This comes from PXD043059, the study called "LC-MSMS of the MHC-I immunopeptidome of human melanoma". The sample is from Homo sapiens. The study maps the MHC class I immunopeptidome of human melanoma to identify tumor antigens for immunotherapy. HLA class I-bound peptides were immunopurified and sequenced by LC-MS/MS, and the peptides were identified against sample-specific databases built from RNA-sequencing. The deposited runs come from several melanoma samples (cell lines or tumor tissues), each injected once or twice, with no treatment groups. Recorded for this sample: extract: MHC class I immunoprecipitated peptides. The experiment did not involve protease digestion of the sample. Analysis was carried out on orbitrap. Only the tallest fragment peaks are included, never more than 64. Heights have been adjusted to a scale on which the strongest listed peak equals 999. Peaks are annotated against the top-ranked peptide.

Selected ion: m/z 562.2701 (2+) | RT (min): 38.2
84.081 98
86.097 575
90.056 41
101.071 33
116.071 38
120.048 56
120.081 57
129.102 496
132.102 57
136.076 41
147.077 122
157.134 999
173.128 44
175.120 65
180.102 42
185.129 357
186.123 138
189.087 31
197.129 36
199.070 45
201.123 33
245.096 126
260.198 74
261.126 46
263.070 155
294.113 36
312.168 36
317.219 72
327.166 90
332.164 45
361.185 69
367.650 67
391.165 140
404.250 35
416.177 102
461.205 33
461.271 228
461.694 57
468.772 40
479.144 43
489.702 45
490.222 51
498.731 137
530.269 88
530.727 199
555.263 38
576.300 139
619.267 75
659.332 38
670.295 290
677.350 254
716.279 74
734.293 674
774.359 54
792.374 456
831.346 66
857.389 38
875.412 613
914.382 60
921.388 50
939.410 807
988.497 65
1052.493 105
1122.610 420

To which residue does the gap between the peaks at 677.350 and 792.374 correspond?
Here the gap is 115.024, a match for aspartate (D) with its residue mass of 115.027.

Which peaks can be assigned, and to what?
132.102 = y1, 260.198 = y2, 317.219 = y3, 404.250 = y4, 461.271 = y5, 576.300 = y6, 677.350 = y7, 792.374 = y8, 939.410 = y9, 1052.493 = y10, 185.129 = b2, 332.164 = b3, 659.332 = y7-H2O, 774.359 = y8-H2O, 875.412 = y9-CH4SO, 921.388 = y9-H2O, 461.205 = y9-H2O^2+, 461.694 = y9-NH3^2+, 988.497 = y10-CH4SO, 157.134 = a2, 530.269 = precursor-CH4SO^2+, 186.123 = int(GK), 261.126 = int(LM[+15.9949]), 263.070 = int(M[+15.9949]D), 479.144 = int(M[+15.9949]DTD), 84.081 = immonium K-NH3, 86.097 = immonium L/I

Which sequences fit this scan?
1. ALM[+15.9949]DTDGSGKL, probability 99%

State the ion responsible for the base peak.
Assignment for m/z 157.134: a2, i.e. the first 2 residues (AL), charge 1+, minus CO.

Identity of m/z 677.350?
m/z 677.350 is due to y7, that is, the last 7 residues (TDGSGKL), charge 1+.